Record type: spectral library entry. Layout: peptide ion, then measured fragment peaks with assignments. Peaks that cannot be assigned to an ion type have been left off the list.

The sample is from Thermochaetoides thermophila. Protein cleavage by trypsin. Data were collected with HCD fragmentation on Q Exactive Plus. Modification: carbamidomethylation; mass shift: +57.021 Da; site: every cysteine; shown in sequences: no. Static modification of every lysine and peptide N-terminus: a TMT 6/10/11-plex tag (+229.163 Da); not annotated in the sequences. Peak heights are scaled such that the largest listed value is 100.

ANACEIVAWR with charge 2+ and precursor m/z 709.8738
"158.092","10" = y1-NH3
"159.091","40" = imm. W
"175.118","73" = y1
"230.169","93" = intact tag
"258.122","10" = AW internal
"273.212","27" = a1
"301.206","34" = b1
"344.170","36" = y2-NH3
"361.198","13" = y2
"415.207","12" = y3-NH3
"415.249","19" = b2
"432.234","16" = y3
"486.285","16" = b3
"531.303","13" = y4
"644.385","22" = y5
"646.318","15" = b4
"701.363","42" = prec-NH3++
"747.363","12" = a5
"775.358","100" = b5
"860.448","10" = a6
"888.444","81" = b6
"933.456","20" = y7
"987.510","72" = b7
"1004.494","29" = y8
"1058.549","76" = b8
"1118.540","54" = y9
How sure: 99%

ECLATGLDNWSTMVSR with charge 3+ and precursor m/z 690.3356
"143.117","8" = GL-CO internal
"159.091","39" = imm. W
"171.112","5" = GL internal
"175.119","12" = y1
"230.170","20" = intact tag
"262.150","14" = y2
"286.139","4" = GLD internal
"359.211","6" = b1
"361.218","11" = y3
"387.186","5" = TGLD internal
"492.260","13" = y4
"519.242","31" = b2
"593.306","35" = y5
"604.332","10" = a3
"632.326","43" = b3
"675.367","5" = a4
"680.338","100" = y6
"684.662","10" = prec-NH3+++
"703.363","50" = b4
"786.401","5" = b5-H2O
"804.411","26" = b5
"843.415","8" = b6-H2O
"861.432","58" = b6
"866.417","29" = y7
"946.518","4" = a7
"974.517","11" = b7
"980.457","23" = y8
"1078.461","16" = y9-NH3
"1089.541","26" = b8
"1095.486","29" = y9
"1203.585","25" = b9
"1248.570","4" = y11-NH3
"1249.567","4" = y11-NH3 isotope
"1265.599","6" = y11
"1366.635","5" = y12
How sure: 99%

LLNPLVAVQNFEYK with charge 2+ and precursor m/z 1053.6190
"183.149","3" = PL-CO internal
"211.143","5" = PL internal
"230.169","63" = intact tag
"310.212","5" = PLV internal
"315.258","25" = a1
"325.185","4" = LNP internal
"343.253","62" = b1
"376.274","35" = y1
"381.249","5" = PLVA internal
"428.342","8" = a2
"456.337","56" = b2
"480.318","2" = PLVAV internal
"539.337","33" = y2
"542.385","14" = a3
"570.379","100" = b3
"667.432","10" = b4
"668.379","16" = y3
"752.521","14" = a5
"763.489","4" = b5-NH3
"768.928","3" = y11++
"780.517","42" = b5
"815.448","14" = y4
"851.589","10" = a6
"879.585","45" = b6
"912.472","3" = y5-NH3
"929.492","23" = y5
"950.623","31" = b7
"1039.533","3" = y6-H2O
"1040.519","8" = y6-NH3
"1044.612","4" = prec-H2O++
"1045.110","22" = prec-NH3++
"1049.689","19" = b8
"1057.550","27" = y6
"1156.618","21" = y7
"1177.742","6" = b9
"1210.630","3" = y8-NH3
"1227.653","47" = y8
"1291.789","4" = b10
"1292.796","4" = b10 isotope
"1326.723","21" = y9
"1438.851","3" = b11
"1439.801","5" = y10
"1519.840","2" = y11-NH3
"1520.833","3" = y11-NH3 isotope
"1536.859","34" = y11
"1567.901","3" = b12
"1568.901","4" = b12 isotope
"1633.877","3" = y12-NH3
"1650.903","9" = y12
"1763.977","3" = y13
How sure: 99%

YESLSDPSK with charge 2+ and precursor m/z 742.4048
"230.170","27" = intact tag
"365.237","4" = a1
"376.274","10" = y1
"393.233","10" = b1
"463.307","3" = y2
"494.280","3" = a2
"522.275","13" = b2
"542.349","2" = y3-H2O
"560.359","100" = y3
"581.312","2" = a3
"609.307","10" = b3
"675.388","4" = y4
"694.396","3" = a4
"722.392","9" = b4
"733.400","8" = prec-H2O++
"762.418","11" = y5
"809.423","7" = b5
"875.501","4" = y6
"906.439","5" = b6-H2O
"924.450","94" = b6
"962.535","9" = y7
"1091.576","7" = y8
"1108.537","2" = b8
How sure: 99%

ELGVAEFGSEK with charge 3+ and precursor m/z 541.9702
"102.055","9" = imm. E
"120.080","72" = imm. F
"145.060","3" = GS internal
"177.102","3" = FG-CO internal
"189.087","3" = SE-CO internal
"201.087","11" = AE internal
"205.097","6" = FG internal
"217.082","2" = SE internal
"230.170","16" = intact tag
"244.157","3" = y2-H2O++
"287.673","3" = y3-H2O++
"316.183","7" = y4-H2O++
"359.212","6" = b1
"376.275","49" = y1
"389.717","4" = y5-H2O++
"398.722","3" = y5++
"472.295","6" = b2
"487.306","6" = y2-H2O
"505.317","29" = y2
"529.317","37" = b3
"574.337","3" = y3-H2O
"592.349","39" = y3
"600.391","13" = a4
"628.386","75" = b4
"631.359","15" = y4-H2O
"649.371","90" = y4
"671.425","3" = a5
"699.423","69" = b5
"778.428","5" = y5-H2O
"796.439","24" = y5
"800.471","14" = a6
"828.465","100" = b6
"907.468","3" = y6-H2O
"925.488","5" = y6
"975.536","4" = b7
"1032.557","3" = b8
How sure: 99%